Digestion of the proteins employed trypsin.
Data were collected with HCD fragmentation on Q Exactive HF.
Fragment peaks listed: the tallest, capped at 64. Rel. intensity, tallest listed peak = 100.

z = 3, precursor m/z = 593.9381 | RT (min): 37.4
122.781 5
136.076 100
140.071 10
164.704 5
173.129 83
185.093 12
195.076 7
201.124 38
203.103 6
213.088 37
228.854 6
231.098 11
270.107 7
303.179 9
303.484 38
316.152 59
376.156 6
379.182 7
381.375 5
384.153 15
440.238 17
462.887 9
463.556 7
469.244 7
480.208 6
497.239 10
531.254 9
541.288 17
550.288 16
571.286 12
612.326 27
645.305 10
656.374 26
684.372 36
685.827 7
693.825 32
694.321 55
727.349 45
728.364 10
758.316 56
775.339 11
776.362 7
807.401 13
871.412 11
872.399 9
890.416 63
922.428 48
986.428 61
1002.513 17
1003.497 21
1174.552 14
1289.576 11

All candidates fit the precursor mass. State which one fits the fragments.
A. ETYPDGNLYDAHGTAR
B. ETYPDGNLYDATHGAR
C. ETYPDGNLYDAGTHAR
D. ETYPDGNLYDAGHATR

B.

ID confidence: 99%
Explained peaks:
y3 +GAR: 303.179
y4 +H: 440.238
y5 +T: 541.288
y6 +A: 612.326
y7 +D: 727.349
y8 +Y: 890.416
y9 +L: 1003.497
y11 +GN: 1174.552
y12 +D: 1289.576
y12 2+: 645.305
y13 2+ +P: 693.825
y13 3+: 462.887
b2 +ET: 231.098
y8-H2O: 872.399
b2-H2O: 213.088
b3-H2O: 376.156
a2: 203.103
internal-PDGN: 384.153
internal-PDGNL: 497.239
Imm-Y: 136.076